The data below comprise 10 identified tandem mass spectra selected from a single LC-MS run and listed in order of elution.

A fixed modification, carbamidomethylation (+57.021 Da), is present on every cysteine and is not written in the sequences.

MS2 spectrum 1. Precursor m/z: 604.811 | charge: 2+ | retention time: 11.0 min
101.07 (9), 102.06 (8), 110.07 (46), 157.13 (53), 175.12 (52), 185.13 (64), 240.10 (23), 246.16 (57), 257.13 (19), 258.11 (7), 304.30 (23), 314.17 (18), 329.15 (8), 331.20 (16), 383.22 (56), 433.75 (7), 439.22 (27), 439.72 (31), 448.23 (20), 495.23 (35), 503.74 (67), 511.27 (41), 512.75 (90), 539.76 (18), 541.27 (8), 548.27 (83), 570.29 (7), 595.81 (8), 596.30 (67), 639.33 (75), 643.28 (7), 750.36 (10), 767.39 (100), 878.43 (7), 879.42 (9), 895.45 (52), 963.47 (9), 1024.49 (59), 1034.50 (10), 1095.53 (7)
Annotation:
- 767.39: y6
- 512.75: y8²⁺
- 548.27: y9²⁺
- 639.33: y5
- 596.30: precursor-NH3²⁺
- 503.74: y8-H2O²⁺
- 185.13: b2
- 1024.49: y8
- 246.16: y2
- 383.22: y3
- 157.13: a2
- 175.12: y1
- 895.45: y7
- 110.07: H immonium
- 511.27: y4
- 439.72: y7-NH3²⁺
- 240.10: int EQ-H2O
- 448.23: y7²⁺
- 257.13: int QQ
- 539.76: y9-NH3²⁺
- 314.17: b3
- 750.36: y6-NH3
- 1034.50: b9
- 963.47: b8
- 101.07: Q immonium
- 595.81: precursor-H2O²⁺
- 329.15: int AEQ
- 102.06: E immonium
- 878.43: y7-NH3
- 1095.53: y9
- 570.29: b5
- 258.11: int EQ
ID: LAEQQQQHAR
Probability correct: 0.99
Other contenders: nothing close
PTMs: none; Backbone bonds with an ion: 9 of 9

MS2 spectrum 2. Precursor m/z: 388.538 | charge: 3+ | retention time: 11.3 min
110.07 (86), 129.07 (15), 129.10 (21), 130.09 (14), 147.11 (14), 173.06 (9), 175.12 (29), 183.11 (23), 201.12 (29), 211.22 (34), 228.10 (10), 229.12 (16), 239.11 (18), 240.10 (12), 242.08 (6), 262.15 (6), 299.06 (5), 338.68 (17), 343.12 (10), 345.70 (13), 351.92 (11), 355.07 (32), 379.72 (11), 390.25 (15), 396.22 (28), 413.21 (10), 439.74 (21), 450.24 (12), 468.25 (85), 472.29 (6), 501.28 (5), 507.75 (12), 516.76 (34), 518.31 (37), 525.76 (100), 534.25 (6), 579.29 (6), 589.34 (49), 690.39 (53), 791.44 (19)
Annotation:
- 525.76: y10²⁺
- 468.25: y9²⁺
- 690.39: y6
- 589.34: y5
- 518.31: y4
- 516.76: y10-H2O²⁺
- 201.12: a2
- 396.22: y7²⁺
- 129.10: y1-H2O
- 439.74: y8²⁺
- 791.44: y7
- 229.12: b2
- 390.25: y3
- 130.09: y1-NH3
- 147.11: y1
- 345.70: y6²⁺
- 173.06: int DG
- 501.28: y4-NH3
ID: LDGSTTAQSRK
Probability correct: 0.99
Other contenders: nothing close
PTMs: none; Backbone bonds with an ion: 9 of 10

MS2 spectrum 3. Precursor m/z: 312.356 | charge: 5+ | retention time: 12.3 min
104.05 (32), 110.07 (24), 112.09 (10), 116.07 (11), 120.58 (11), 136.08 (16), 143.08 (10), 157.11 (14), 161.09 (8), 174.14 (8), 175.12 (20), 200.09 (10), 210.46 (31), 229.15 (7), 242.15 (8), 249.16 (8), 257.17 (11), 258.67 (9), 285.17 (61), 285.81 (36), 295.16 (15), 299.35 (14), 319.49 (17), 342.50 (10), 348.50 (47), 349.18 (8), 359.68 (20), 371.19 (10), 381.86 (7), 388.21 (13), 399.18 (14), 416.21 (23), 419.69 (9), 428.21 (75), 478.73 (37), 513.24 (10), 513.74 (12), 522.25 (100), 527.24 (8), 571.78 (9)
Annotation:
- 522.25: y8²⁺
- 428.21: y6²⁺
- 285.17: b2
- 348.50: y8³⁺
- 478.73: y7²⁺
- 285.81: y6³⁺
- 104.05: M immonium
- 110.07: H immonium
- 416.21: b3
- 359.68: y5²⁺
- 175.12: y1
- 319.49: y7³⁺
- 295.16: y4²⁺
- 157.11: y1-H2O
- 399.18: b3-NH3
- 388.21: a3
- 513.74: y8-NH3²⁺
- 257.17: a2
- 200.09: b3-NH3²⁺
- 112.09: R-NH3 immonium
- 513.24: y8-H2O²⁺
- 419.69: y6-NH3²⁺
- 571.78: y9²⁺
ID: RQMVSTHEERER
Probability correct: 0.99
Other contenders: nothing close
PTMs: none; Backbone bonds with an ion: 8 of 11

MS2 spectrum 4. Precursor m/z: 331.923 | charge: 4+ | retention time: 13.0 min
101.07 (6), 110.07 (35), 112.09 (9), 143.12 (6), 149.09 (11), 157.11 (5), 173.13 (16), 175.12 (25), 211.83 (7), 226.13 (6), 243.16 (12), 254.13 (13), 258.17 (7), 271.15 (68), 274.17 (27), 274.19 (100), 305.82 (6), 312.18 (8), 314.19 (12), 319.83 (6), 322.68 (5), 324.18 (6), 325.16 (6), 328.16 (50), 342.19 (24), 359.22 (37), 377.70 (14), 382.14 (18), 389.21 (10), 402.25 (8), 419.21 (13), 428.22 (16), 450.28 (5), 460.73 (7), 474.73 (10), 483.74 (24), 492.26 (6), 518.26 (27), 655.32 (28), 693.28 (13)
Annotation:
- 274.19: y2
- 271.15: b2
- 328.16: y5²⁺
- 110.07: H immonium
- 655.32: y5
- 518.26: y4
- 175.12: y1
- 342.19: b3
- 483.74: y8-NH3²⁺
- 382.14: int HED
- 428.22: y7²⁺
- 377.70: y6²⁺
- 254.13: b2-NH3
- 419.21: y7-H2O²⁺
- 314.19: a3
- 243.16: a2
- 389.21: y3
- 112.09: R-NH3 immonium
- 101.07: Q immonium
- 325.16: b3-NH3
- 324.18: b3-H2O
- 157.11: y1-H2O
ID: RNAQTVHEDVR
Probability correct: 0.99
Other contenders: nothing close
PTMs: none; Backbone bonds with an ion: 9 of 10

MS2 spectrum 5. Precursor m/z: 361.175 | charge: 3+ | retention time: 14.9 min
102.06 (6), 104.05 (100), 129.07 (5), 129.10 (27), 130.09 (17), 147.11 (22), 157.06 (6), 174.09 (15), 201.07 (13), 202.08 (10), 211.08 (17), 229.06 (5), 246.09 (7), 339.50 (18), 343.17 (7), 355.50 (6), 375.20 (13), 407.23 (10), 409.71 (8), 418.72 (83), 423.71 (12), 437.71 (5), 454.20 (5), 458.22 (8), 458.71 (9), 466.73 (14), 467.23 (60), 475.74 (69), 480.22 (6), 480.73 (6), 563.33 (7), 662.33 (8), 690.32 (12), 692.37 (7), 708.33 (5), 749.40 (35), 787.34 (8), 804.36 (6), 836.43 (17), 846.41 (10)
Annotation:
- 104.05: M immonium
- 418.72: y7²⁺
- 475.74: y8²⁺
- 467.23: y8-NH3²⁺
- 749.40: y6
- 129.10: y1-H2O
- 147.11: y1
- 836.43: y7
- 130.09: y1-NH3
- 174.09: int NS-CO
- 466.73: y8-H2O²⁺
- 375.20: y6²⁺
- 202.08: int NS
- 407.23: y3
- 409.71: y7-H2O²⁺
- 563.33: y4
- 246.09: b2
- 343.17: int GER
- 692.37: y5
- 355.50: precursor-NH3³⁺
- 102.06: E immonium
- 229.06: b2-NH3
ID: MNSGERPYK
Probability correct: 0.99
Other contenders: nothing close
PTMs: none; Backbone bonds with an ion: 7 of 8

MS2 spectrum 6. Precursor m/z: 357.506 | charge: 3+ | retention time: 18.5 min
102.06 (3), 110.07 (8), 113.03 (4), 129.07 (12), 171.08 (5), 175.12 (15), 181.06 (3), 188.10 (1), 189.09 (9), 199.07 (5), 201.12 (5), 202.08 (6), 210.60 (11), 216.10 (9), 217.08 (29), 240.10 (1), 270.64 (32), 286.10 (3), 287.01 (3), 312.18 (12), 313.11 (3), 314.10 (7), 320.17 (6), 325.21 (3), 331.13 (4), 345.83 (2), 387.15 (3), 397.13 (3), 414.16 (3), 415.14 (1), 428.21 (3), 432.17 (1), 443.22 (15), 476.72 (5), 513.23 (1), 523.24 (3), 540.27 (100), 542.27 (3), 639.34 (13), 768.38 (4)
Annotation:
- 540.27: y4
- 270.64: y4²⁺
- 217.08: int SE
- 443.22: y3
- 175.12: y1
- 639.34: y5
- 312.18: y2
- 216.10: b2
- 189.09: int SE-CO
- 110.07: H immonium
- 202.08: int NS
- 320.17: y5²⁺
- 476.72: y8-NH3²⁺
- 199.07: b2-NH3
- 768.38: y6
- 331.13: int NSE
- 286.10: b3-NH3
- 523.24: y4-NH3
- 102.06: E immonium
- 414.16: b4-H2O
- 313.11: int NSE-H2O
- 428.21: y7²⁺
- 415.14: b4-NH3
- 188.10: a2
- 432.17: b4
- 513.23: b5-H2O
ID: TNSEVPMHR
Probability correct: 0.99
Other contenders: nothing close
PTMs: none; Backbone bonds with an ion: 7 of 8

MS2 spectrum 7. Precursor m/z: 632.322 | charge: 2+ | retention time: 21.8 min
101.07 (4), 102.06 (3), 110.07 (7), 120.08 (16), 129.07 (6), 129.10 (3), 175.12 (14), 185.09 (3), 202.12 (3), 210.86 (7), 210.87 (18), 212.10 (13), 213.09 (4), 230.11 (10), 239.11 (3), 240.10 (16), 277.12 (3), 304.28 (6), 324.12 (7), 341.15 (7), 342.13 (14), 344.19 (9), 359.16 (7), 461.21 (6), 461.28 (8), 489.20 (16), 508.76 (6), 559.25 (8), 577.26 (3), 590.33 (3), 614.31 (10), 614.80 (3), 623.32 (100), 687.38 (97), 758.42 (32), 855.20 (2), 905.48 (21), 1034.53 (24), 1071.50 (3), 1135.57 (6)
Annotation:
- 623.32: precursor-H2O²⁺
- 687.38: y6
- 758.42: y7
- 1034.53: y9
- 905.48: y8
- 489.20: b4-NH3
- 120.08: F immonium
- 175.12: y1
- 342.13: b3-NH3
- 212.10: b2-H2O
- 230.11: b2
- 344.19: y6²⁺
- 461.28: y4
- 559.25: b5-H2O
- 341.15: b3-H2O
- 359.16: b3
- 1135.57: y10
- 508.76: y9-H2O²⁺
- 213.09: b2-NH3
- 101.07: a1
- 102.06: E immonium
- 1071.50: b10-H2O
- 202.12: a2
- 577.26: b5
- 590.33: y5
- 277.12: int EF
ID: QTEFAPETGKR
Probability correct: 0.99
Other contenders: nothing close
PTMs: none; Backbone bonds with an ion: 8 of 10

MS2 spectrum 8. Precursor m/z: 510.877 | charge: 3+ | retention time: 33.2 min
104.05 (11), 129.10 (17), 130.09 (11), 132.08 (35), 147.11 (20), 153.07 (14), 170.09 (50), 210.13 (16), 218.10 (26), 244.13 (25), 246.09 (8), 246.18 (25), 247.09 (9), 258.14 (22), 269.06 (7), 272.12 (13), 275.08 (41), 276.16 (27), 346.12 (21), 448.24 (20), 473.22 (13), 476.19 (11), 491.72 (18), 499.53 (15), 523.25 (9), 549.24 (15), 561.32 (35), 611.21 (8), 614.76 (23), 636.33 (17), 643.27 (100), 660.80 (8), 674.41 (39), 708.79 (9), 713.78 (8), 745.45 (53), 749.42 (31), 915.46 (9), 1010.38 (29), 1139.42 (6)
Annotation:
- 643.27: y10²⁺
- 276.16: y2
- 218.10: a2
- 614.76: y9²⁺
- 258.14: y2-H2O
- 147.11: y1
- 491.72: y7²⁺
- 129.10: y1-H2O
- 549.24: y8²⁺
- 104.05: M immonium
- 130.09: y1-NH3
- 708.79: y11²⁺
- 246.09: b2
ID: NMGMDFCRQDEK
Probability correct: 0.99
Other contenders: nothing close
PTMs: only the fixed ones; Backbone bonds with an ion: 7 of 11

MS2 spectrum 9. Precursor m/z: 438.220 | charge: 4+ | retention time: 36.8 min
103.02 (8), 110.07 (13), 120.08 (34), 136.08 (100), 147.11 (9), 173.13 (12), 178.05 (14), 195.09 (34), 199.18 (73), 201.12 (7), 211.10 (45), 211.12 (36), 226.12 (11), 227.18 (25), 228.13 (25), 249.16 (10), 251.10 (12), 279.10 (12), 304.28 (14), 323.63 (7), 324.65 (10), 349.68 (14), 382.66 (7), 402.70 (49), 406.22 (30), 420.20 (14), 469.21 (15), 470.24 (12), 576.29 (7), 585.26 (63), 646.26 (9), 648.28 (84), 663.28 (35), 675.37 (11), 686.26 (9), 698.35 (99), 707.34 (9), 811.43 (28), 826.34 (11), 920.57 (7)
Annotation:
- 136.08: Y immonium
- 698.35: y6
- 199.18: int LI-CO
- 585.26: y5
- 663.28: b6
- 195.09: b2
- 406.22: y7²⁺
- 811.43: y7
- 227.18: int LI
- 469.21: int PQQD
- 420.20: b4
- 349.68: y6²⁺
- 110.07: H immonium
- 251.10: int DY-CO
- 470.24: y4
- 279.10: int DY
- 826.34: b7
- 226.12: int PQ
- 646.26: b6-NH3
- 147.11: y1
- 201.12: y2-NH3
- 323.63: b6-NH3²⁺
ID: GHPQQDYLIIDDHAK
Probability correct: 0.99
Other contenders: nothing close
PTMs: none; Backbone bonds with an ion: 9 of 14

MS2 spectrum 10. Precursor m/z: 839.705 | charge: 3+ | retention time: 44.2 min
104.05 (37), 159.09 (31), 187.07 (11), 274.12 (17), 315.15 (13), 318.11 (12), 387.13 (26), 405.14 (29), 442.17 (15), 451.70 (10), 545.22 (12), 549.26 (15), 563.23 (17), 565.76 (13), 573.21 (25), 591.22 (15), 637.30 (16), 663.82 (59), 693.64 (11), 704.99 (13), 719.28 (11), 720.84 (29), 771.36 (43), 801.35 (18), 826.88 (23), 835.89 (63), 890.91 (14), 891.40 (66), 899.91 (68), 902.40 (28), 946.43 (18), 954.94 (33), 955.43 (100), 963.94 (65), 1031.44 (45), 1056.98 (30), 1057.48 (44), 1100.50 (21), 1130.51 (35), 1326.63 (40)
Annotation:
- 955.43: y17-NH3²⁺
- 899.91: y16²⁺
- 891.40: y16-NH3²⁺
- 963.94: y17²⁺
- 835.89: y15²⁺
- 663.82: y12²⁺
- 1031.44: y9
- 1057.48: y18²⁺ 13C
- 771.36: y14²⁺
- 1326.63: y12
- 104.05: M immonium
- 1130.51: y10
- 954.94: y17-H2O²⁺
- 159.09: W immonium
- 1056.98: y18²⁺
- 720.84: y13²⁺
- 405.14: b4
- 902.40: y8
- 387.13: b4-H2O
- 573.21: b5-H2O
- 826.88: y15-H2O²⁺
- 1100.50: y19²⁺
- 801.35: y7
- 274.12: int SW
- 563.23: a5
- 549.26: y5
- 591.22: b5
- 890.91: y16-H2O²⁺
- 565.76: y10²⁺
- 315.15: int WQ
- 318.11: b3
- 187.07: b2
- 719.28: b6
- 451.70: y8²⁺
ID: ADMSWQQETNPVVETHDSEASR
Probability correct: 0.99
Other contenders: nothing close
PTMs: none; Backbone bonds with an ion: 14 of 21

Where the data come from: The sample was sourced from Homo sapiens. Sample conditions: strain: U2OS; material: cells; method: Q Exactive HF; fraction: F1. Enzyme: trypsin. Fragmentation by HCD.